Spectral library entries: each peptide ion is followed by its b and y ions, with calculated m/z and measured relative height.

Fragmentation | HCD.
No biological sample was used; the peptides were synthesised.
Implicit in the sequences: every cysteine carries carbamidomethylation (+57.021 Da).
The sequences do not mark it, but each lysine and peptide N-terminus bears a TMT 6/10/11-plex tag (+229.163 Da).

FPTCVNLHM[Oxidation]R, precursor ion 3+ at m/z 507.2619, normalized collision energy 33
175.1190:18 [y1]
230.1103:12 [y3^2+]
286.6523:11 [y4^2+]
322.1544:19 [y2]
343.6738:14 [y5^2+]
377.2386:77 [b1]
393.2080:9 [y6^2+]
459.2133:57 [y3]
473.2233:3 [y7^2+]
474.2914:2 [b2]
572.2973:34 [y4]
575.3391:81 [b3]
599.8157:5 [b8^2+]
686.3403:55 [y5]
735.3697:100 [b4]
785.4087:15 [y6]
834.4381:22 [b5]
945.4393:5 [y7]
948.4811:28 [b6]
1061.5651:8 [b7]

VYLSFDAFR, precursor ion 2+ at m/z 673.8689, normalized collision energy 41
175.1190:72 [y1]
322.1874:14 [y2]
329.2386:56 [b1]
393.2245:100 [y3]
492.3019:42 [b2]
605.3860:27 [b3]
692.4180:25 [b4]
742.3519:11 [y6]
855.4359:9 [y7]
954.5134:48 [b6]
1018.4993:29 [y8]

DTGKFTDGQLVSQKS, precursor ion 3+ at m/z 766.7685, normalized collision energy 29
345.1971:13 [b1]
430.7657:4 [b4^2+]
446.2448:2 [b2]
463.3078:9 [y2]
504.2999:6 [b5^2+]
554.8238:6 [b6^2+]
591.3663:8 [y3]
612.3373:100 [b7^2+]
640.8480:6 [b8^2+]
678.3984:34 [y4]
704.8773:40 [b9^2+]
761.4193:68 [b10^2+]
777.4668:19 [y5]
810.9535:21 [b11^2+]
854.4695:6 [b12^2+]
890.5508:8 [y6]
918.4988:4 [b13^2+]
927.0303:4 [y13^2+]
977.5541:8 [y14^2+]
1075.6309:23 [y8]
1190.6578:2 [y9]
1223.6672:2 [b7]

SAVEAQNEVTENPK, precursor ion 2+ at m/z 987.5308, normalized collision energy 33
317.2022:15 [b1]
376.2757:14 [y1]
388.2393:29 [b2]
473.3285:100 [y2]
487.3078:28 [b3]
587.3714:24 [y3]
616.3503:35 [b4]
687.3875:17 [b5]
716.4140:8 [y4]
815.4460:14 [b6]
817.4617:16 [y5]
916.5301:8 [y6]
929.4890:6 [b7]
1045.5728:3 [y7]
1058.5316:13 [b8]
1157.6000:9 [b9]
1159.6156:7 [y8]
1258.6477:4 [b10]
1287.6742:3 [y9]
1358.7113:5 [y10]
1387.6903:5 [b11]
1487.7539:3 [y11]
1501.7332:7 [b12]

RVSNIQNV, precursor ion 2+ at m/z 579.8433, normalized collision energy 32
118.0863:4 [y1]
232.1292:24 [y2]
343.7110:13 [b4^2+]
360.1878:6 [y3]
400.2530:13 [b5^2+]
464.2823:100 [b6^2+]
485.3397:2 [b2]
521.3038:99 [b7^2+]
572.3718:2 [b3]
686.4147:9 [b4]
799.4988:16 [b5]
927.5573:26 [b6]
1041.6002:3 [b7]

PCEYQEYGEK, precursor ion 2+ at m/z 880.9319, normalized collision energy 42
327.2230:5 [b1]
376.2757:100 [y1]
487.2536:48 [b2]
505.3183:23 [y2]
562.3398:55 [y3]
616.2962:94 [b3]
725.4031:43 [y4]
779.3596:41 [b4]
854.4457:19 [y5]
907.4181:41 [b5]
982.5043:9 [y6]
1036.4607:35 [b6]
1145.5676:7 [y7]
1199.5240:7 [b7]
1256.5455:6 [b8]
1274.6102:3 [y8]
1385.5881:2 [b9]
1434.6409:2 [y9]

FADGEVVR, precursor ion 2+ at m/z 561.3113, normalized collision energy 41
175.1190:72 [y1]
274.1874:8 [y2]
373.2558:25 [y3]
377.2386:19 [b1]
448.2757:11 [b2]
502.2984:2 [y4]
559.3198:100 [y5]
563.3027:44 [b3]
620.3242:22 [b4]
674.3468:7 [y6]
745.3839:15 [y7]
749.3668:90 [b5]
848.4351:22 [b6]

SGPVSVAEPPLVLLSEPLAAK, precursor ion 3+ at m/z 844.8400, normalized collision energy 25
364.7470:15 [y5^2+]
376.2757:18 [y1]
429.2683:1 [y6^2+]
447.3128:15 [y2]
518.3500:10 [y3]
570.3448:2 [b4]
631.4340:3 [y4]
657.3769:1 [b5]
728.4868:100 [y5]
756.4453:6 [b6]
788.9974:17 [y13^2+]
827.4824:9 [b7]
857.5294:14 [y6]
944.5614:28 [y7]
956.5250:85 [b8]
1053.5778:2 [b9]
1057.6455:7 [y8]
1170.7295:6 [y9]
1263.7146:6 [b11]
1269.7980:1 [y10]
1362.7831:9 [b12]
1475.8671:3 [b13]
1479.9348:1 [y12]
1805.0258:3 [b16]